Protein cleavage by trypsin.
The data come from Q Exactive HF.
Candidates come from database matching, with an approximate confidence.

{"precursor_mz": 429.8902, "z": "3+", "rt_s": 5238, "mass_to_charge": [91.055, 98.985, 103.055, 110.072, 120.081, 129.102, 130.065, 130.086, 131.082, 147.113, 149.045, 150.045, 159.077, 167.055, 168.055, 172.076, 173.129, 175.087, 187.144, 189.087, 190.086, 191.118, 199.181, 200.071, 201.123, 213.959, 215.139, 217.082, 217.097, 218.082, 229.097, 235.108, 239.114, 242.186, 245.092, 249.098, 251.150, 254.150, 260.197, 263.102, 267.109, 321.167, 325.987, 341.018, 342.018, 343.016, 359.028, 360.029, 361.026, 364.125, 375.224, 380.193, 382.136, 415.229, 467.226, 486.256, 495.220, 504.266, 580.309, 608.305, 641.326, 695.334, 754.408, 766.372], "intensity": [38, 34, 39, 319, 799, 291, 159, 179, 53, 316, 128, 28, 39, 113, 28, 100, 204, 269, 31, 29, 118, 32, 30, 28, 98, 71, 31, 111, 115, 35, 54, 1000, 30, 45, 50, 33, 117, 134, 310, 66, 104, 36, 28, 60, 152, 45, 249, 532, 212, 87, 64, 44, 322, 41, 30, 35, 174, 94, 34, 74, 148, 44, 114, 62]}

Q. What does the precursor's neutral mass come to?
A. 1286.649 Da, from (m/z − 1.00728) × 3.

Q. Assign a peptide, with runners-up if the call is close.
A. DFASLLHEDLK
Match confidence: confident, 99%

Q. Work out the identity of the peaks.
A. Imm-H at 110.072 | Imm-F at 120.081 | y1-18 at 129.102 | y1-17 at 130.086 | AS-28 internal at 131.082 | y1 at 147.113 | AS internal at 159.077 | SL-28 internal at 173.129 | SL internal at 201.123 | a2 at 235.108 | HE-28 internal at 239.114 | y2-18 at 242.186 | b2-18 at 245.092 | HE-18 internal at 249.098 | LH internal at 251.150 | y2 at 260.197 | b2 at 263.102 | HE internal at 267.109 | y5^2 at 321.167 | HED-18 internal at 364.125 | y3 at 375.224 | LHE internal at 380.193 | HED internal at 382.136 | y4-18 at 486.256 | LHED internal at 495.220 | y4 at 504.266 | y5 at 641.326 | y6 at 754.408

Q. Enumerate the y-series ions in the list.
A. y1, y2, y3, y4, y5 and y6.

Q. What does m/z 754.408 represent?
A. The peak at m/z 754.408 comes from y6, that is, the last 6 residues (LHEDLK), charge 1+.

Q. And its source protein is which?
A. Small ribosomal subunit protein uS3 (rpsC, P66552), residues 27 to 37.

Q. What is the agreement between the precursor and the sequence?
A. Calculated m/z 429.8908 implies an error of -1.5 ppm.